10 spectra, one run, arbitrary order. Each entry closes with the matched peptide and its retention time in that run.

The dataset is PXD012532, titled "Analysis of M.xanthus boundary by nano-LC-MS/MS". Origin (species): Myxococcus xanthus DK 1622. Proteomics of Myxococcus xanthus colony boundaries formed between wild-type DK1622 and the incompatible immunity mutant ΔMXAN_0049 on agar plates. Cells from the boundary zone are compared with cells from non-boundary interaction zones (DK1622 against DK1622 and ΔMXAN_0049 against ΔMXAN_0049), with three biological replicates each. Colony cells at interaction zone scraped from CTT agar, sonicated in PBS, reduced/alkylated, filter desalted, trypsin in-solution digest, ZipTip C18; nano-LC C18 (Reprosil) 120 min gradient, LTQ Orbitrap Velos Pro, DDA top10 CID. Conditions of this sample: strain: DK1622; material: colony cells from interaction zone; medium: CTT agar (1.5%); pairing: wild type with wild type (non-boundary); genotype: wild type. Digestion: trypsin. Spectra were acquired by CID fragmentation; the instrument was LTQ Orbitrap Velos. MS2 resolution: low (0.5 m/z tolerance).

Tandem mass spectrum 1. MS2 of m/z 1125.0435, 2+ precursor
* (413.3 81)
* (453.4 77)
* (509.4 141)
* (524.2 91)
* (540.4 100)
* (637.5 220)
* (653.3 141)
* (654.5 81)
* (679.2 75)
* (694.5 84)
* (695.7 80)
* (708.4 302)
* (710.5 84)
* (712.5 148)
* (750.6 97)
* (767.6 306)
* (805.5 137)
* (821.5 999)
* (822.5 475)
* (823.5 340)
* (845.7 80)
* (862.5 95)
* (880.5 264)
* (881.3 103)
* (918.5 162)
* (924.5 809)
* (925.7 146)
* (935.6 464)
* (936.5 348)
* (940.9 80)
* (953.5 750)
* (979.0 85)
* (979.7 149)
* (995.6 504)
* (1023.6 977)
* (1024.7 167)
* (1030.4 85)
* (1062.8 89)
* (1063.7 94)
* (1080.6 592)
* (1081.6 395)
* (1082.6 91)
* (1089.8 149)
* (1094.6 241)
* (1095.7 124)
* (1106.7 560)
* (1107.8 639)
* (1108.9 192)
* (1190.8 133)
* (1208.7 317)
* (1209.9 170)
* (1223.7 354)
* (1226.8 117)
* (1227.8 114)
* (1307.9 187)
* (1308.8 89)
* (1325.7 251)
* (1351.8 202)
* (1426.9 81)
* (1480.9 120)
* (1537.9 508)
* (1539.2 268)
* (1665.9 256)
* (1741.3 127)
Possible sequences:
- ATSPNLQGEQTVVTDAQGNYR (almost certain, 99%)
Labelled peaks:
mz,ion
453.4,b5-H2O
509.4,y4
637.5,y5
694.5,b7-H2O
708.4,y6
712.5,b7
805.5,y7-H2O
880.5,b9-H2O
881.3,b9-H2O M+1
924.5,y8
925.7,y8 M+1
995.6,y18(2+)
1023.6,y9
1024.7,y9 M+1
1089.8,y20(2+)
1208.7,b12-H2O
1209.9,b12-H2O M+1
1223.7,y11
1226.8,b12
1227.8,b12 M+1
1325.7,b13
1351.8,y12
1426.9,b14
1480.9,y13
1537.9,y14
1665.9,y15
RT: 61.3 min

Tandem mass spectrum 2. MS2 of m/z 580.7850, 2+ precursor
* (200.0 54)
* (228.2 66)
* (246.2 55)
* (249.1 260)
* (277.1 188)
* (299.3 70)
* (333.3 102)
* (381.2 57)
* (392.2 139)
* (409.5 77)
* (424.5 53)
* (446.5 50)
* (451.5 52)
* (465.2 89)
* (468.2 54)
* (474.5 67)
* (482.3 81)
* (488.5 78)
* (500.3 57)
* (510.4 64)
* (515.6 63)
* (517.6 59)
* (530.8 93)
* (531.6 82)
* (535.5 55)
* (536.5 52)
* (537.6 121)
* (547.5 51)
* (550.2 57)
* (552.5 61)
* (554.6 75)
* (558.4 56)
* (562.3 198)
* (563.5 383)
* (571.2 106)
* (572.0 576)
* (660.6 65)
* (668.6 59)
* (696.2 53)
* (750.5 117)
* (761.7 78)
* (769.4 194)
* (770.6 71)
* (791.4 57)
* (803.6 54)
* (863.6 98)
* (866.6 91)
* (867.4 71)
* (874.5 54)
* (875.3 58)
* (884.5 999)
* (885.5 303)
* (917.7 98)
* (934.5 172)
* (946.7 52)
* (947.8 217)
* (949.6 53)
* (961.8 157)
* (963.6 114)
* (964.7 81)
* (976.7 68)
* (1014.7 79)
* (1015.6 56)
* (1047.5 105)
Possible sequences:
- IYDTMQYVK (almost certain, 99%)
Labelled peaks:
mz,ion
228.2,y2-H2O
246.2,y2
249.1,a2
277.1,b2
392.2,b3
572.0,prec-H2O(2+)
769.4,y6
770.6,y6 M+1
884.5,y7
885.5,y7 M+1
1047.5,y8
RT: 58.7 min

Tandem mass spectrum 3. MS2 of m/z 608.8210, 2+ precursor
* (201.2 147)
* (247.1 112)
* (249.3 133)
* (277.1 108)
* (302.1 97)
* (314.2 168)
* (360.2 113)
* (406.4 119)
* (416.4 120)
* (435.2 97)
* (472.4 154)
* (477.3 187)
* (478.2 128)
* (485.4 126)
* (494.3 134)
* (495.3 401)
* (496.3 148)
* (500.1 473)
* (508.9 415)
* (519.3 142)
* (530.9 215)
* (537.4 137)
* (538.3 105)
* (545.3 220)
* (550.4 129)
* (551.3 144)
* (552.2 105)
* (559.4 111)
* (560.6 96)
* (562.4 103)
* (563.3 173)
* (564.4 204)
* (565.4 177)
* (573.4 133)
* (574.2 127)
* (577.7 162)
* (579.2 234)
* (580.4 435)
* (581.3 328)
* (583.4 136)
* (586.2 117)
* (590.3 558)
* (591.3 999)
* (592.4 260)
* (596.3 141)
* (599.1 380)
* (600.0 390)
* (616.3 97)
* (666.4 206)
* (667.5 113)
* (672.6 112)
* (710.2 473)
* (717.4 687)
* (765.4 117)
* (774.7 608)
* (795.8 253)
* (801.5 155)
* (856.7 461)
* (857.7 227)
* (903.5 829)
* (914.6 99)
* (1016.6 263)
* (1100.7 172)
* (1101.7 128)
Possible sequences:
- SLLWTAELFH (almost certain, 99%)
Labelled peaks:
mz,ion
201.2,b2
314.2,b3
416.4,y3
472.4,a4
508.9,y8(2+)
545.3,y4
573.4,a5
583.4,b5-H2O
600.0,prec-H2O(2+)
616.3,y5
717.4,y6
801.5,b7
903.5,y7
914.6,b8
1016.6,y8
RT: 95.7 min

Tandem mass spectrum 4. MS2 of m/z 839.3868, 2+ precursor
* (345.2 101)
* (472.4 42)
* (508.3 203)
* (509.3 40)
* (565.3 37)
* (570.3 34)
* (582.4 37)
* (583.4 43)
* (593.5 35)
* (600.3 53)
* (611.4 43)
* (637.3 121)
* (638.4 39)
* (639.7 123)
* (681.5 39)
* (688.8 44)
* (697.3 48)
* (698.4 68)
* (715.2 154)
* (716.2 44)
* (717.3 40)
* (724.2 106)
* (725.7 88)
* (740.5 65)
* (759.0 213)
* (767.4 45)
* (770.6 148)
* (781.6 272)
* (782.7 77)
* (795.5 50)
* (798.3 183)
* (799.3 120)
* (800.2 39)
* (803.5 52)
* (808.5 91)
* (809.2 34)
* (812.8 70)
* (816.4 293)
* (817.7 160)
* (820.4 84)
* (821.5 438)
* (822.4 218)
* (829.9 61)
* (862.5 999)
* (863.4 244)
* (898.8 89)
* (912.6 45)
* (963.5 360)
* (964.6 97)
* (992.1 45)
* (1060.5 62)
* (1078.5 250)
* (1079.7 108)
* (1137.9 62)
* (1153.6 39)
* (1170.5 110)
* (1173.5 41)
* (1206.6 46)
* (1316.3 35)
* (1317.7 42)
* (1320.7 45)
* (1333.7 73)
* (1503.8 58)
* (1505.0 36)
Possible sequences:
- IDENQDTPQEYGIR (almost certain, 99%)
Labelled peaks:
mz,ion
345.2,y3
508.3,y4
509.3,y4 M+1
600.3,b5
637.3,y5
638.4,y5 M+1
697.3,b6-H2O
698.4,b6-NH3
715.2,b6
716.2,b6 M+1
725.7,y12(2+)
798.3,b7-H2O
816.4,b7
862.5,y7
863.4,y7 M+1
963.5,y8
964.6,y8 M+1
1060.5,y9-H2O
1078.5,y9
1079.7,y9 M+1
1153.6,b10-NH3
1170.5,b10
1206.6,y10
1320.7,y11
RT: 54.6 min

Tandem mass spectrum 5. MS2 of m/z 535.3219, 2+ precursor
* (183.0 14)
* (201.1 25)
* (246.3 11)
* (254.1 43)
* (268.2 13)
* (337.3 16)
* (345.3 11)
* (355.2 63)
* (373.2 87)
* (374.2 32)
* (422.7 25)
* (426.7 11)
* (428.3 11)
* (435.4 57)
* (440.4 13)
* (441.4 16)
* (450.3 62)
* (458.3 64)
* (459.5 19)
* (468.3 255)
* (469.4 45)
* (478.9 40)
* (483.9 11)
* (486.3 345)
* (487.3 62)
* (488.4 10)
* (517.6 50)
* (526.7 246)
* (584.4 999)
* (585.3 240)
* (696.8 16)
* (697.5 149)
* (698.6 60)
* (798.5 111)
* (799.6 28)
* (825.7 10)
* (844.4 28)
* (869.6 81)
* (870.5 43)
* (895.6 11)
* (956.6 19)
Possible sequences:
- LSATLPLQAR (almost certain, 99%)
Labelled peaks:
mz,ion
201.1,b2
254.1,b3-H2O
355.2,b4-H2O
373.2,b4
374.2,y3
435.4,y8(2+)
458.3,a5
468.3,b5-H2O
469.4,b5-H2O M+1
478.9,y9(2+)
486.3,b5
487.3,y4
488.4,y4 M+1
584.4,y5
585.3,y5 M+1
697.5,y6
698.6,y6 M+1
798.5,y7
799.6,y7 M+1
869.6,y8
870.5,y8 M+1
895.6,b9
RT: 60.5 min

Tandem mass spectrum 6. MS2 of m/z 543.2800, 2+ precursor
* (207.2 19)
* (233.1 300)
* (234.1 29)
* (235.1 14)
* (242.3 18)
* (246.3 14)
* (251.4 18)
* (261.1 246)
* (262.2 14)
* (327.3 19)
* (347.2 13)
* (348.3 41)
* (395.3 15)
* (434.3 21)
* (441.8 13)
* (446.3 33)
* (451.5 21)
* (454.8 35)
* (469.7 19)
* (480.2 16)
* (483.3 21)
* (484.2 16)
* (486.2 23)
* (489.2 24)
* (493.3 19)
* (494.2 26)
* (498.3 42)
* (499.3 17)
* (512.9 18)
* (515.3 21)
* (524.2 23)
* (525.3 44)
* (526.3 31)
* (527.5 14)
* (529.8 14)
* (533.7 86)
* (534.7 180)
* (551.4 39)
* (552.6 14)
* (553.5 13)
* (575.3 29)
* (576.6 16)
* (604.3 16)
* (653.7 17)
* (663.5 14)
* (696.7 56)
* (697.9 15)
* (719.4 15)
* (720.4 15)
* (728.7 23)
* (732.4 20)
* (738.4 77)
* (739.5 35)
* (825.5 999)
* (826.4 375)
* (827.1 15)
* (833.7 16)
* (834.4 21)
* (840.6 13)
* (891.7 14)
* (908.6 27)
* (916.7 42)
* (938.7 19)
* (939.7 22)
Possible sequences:
- FISYEVAEK (almost certain, 99%)
Labelled peaks:
mz,ion
233.1,a2
261.1,b2
348.3,b3
446.3,y4
483.3,a4
534.7,prec-H2O(2+)
575.3,y5
738.4,y6
825.5,y7
826.4,y7 M+1
RT: 56.4 min

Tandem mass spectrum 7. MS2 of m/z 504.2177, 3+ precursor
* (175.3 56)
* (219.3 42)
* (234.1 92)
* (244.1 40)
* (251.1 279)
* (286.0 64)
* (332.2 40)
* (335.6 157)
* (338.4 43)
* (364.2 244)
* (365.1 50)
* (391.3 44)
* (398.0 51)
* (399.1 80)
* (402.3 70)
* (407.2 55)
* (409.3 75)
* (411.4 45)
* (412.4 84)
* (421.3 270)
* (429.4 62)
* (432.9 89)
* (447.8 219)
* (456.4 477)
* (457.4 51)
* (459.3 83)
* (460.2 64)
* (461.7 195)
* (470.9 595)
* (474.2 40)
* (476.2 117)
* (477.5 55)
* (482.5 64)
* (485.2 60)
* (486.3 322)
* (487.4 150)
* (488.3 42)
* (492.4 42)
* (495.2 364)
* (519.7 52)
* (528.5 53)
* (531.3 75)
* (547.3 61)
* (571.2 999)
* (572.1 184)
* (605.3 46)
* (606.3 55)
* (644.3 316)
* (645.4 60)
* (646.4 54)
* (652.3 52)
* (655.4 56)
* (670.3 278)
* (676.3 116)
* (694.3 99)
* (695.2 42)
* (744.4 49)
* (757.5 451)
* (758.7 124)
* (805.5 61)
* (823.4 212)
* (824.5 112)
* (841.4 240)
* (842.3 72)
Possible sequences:
- EAHPGMAFVDGDAHG (almost certain, 99%)
Labelled peaks:
mz,ion
335.6,y7(2+)
409.3,y8(2+)
412.4,b8-H2O(2+)
421.3,b8(2+)
456.4,y5
457.4,y5 M+1
461.7,b9-H2O(2+)
470.9,b9(2+)
571.2,y6
572.1,y6 M+1
652.3,y7-H2O
670.3,y7
676.3,b7-H2O
694.3,b7
695.2,b7 M+1
823.4,b8-H2O
824.5,b8-H2O M+1
841.4,b8
842.3,b8 M+1
RT: 54.7 min

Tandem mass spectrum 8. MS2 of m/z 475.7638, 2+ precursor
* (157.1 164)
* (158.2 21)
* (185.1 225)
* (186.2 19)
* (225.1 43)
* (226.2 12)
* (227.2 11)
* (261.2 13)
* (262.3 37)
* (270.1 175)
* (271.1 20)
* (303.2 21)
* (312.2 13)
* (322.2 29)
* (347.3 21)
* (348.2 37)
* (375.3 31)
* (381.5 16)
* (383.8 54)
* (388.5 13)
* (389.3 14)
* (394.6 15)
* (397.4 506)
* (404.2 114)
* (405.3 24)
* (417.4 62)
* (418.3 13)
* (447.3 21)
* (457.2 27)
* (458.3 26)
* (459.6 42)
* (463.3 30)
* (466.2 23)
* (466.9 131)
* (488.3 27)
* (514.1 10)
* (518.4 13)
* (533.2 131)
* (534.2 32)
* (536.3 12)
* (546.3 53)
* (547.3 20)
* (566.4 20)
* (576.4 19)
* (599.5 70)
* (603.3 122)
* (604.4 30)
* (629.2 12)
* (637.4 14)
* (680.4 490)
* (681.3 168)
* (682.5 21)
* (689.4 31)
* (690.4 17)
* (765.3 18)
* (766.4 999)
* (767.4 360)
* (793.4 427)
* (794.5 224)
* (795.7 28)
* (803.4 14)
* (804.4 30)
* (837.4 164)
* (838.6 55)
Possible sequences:
- LAYDLIDK (almost certain, 99%)
Labelled peaks:
mz,ion
157.1,a2
185.1,b2
348.2,b3
375.3,y3
383.8,y6(2+)
463.3,b4
466.9,prec-H2O(2+)
488.3,y4
603.3,y5
604.4,y5 M+1
689.4,b6
690.4,b6 M+1
766.4,y6
767.4,y6 M+1
804.4,b7
837.4,y7
838.6,y7 M+1
RT: 63.4 min

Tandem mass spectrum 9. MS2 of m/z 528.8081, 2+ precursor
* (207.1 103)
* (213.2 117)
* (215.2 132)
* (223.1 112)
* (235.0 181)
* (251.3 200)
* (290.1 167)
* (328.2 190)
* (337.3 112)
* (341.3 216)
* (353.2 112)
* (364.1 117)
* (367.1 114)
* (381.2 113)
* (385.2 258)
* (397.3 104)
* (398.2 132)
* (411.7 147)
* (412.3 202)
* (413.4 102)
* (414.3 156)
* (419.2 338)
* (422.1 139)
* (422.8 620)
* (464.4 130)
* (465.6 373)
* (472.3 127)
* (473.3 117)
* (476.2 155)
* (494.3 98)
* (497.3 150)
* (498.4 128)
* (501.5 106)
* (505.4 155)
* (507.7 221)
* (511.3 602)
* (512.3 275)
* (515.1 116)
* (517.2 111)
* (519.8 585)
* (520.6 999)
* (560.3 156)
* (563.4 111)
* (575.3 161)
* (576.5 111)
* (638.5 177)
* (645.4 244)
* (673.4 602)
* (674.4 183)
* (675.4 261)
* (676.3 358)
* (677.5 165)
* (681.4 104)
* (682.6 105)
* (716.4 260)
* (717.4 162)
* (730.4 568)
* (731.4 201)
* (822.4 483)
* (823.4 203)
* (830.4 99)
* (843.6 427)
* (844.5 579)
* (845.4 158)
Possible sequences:
- LVQAILEDR (almost certain, 99%)
Labelled peaks:
mz,ion
213.2,b2
290.1,y2
341.3,b3
412.3,b4
419.2,y3
422.8,y7(2+)
472.3,y8(2+)
519.8,prec-H2O(2+)
520.6,prec-NH3(2+)
638.5,b6
645.4,y5
716.4,y6
844.5,y7
845.4,y7 M+1
RT: 60.4 min

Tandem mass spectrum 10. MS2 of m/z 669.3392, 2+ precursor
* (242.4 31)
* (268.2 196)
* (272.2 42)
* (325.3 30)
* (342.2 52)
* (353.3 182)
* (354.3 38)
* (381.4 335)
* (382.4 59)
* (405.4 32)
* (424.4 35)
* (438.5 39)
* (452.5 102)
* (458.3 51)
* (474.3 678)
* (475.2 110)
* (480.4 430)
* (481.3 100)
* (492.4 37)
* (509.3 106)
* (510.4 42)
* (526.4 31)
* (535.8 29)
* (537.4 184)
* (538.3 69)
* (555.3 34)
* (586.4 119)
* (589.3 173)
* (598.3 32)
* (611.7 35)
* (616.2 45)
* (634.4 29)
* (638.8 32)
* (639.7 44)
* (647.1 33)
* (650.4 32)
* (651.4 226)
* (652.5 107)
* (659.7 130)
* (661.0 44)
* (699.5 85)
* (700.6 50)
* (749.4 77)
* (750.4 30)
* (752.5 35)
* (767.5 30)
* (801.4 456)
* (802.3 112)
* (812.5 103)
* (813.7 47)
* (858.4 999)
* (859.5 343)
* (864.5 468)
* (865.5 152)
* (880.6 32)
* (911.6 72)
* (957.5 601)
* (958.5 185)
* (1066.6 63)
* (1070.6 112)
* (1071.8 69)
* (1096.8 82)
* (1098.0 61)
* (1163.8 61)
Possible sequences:
- PGLIVGPDDPSDR (almost certain, 99%)
Labelled peaks:
mz,ion
268.2,b3
272.2,y2-H2O
353.3,a4
381.4,b4
382.4,b4 M+1
452.5,a5
474.3,y4
475.2,y4 M+1
480.4,b5
481.3,b5 M+1
537.4,b6
538.3,b6 M+1
589.3,y5
634.4,b7
749.4,b8
750.4,b8 M+1
801.4,y7
802.3,y7 M+1
858.4,y8
859.5,y8 M+1
864.5,b9
865.5,b9 M+1
957.5,y9
958.5,y9 M+1
1070.6,y10
RT: 57.9 min